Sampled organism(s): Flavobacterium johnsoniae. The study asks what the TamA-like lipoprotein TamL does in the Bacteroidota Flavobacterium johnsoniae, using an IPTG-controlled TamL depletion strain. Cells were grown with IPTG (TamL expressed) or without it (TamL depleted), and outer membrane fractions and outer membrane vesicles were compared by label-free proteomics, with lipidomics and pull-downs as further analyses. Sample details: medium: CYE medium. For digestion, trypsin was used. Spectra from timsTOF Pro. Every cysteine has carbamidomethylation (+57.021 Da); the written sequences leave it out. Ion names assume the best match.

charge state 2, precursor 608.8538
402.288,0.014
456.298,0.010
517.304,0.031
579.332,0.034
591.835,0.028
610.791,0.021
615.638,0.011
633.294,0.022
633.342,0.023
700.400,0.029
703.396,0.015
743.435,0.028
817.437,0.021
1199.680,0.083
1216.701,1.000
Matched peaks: y3 +KVR = 402.288, y4 +D = 517.304, b6 = 700.400, precursor = 1216.701
Ranking: {"RTTLIDDKVR": "60%"}
Precursor neutral mass: 1215.693 Da